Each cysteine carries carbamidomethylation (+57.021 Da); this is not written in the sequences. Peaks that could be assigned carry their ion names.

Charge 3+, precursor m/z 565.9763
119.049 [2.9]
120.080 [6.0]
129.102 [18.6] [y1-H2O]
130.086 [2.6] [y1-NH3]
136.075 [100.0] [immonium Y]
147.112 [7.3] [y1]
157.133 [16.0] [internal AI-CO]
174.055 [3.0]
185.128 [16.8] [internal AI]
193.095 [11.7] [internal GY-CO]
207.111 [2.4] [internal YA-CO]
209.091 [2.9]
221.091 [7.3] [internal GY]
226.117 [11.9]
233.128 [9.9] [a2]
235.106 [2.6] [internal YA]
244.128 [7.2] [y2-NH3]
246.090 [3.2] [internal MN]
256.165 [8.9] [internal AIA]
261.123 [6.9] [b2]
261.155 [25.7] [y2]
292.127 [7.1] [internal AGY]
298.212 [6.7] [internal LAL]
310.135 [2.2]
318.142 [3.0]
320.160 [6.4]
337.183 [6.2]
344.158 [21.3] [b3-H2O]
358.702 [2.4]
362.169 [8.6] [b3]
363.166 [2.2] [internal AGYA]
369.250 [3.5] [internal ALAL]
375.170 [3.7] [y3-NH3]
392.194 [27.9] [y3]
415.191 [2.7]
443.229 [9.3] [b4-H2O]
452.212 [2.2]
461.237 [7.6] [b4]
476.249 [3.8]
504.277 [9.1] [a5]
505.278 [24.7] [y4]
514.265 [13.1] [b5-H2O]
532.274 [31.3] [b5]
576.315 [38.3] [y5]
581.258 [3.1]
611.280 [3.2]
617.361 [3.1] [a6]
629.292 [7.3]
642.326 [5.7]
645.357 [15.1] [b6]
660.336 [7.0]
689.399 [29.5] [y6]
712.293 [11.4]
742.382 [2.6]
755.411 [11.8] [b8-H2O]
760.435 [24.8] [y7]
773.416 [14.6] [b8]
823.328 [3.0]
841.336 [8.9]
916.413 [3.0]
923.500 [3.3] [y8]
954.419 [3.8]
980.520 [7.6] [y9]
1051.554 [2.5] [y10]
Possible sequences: {"PYTVAIAGYALALMNK": "99%"}
Elemental formula: C79H126N18O21S; Error: +0.3 ppm; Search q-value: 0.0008; Precursor neutral mass: 1694.907 Da; Residues whose order the peaks leave open: P1-Y2

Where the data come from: Cleaved with trypsin. Data acquired on Q Exactive Plus.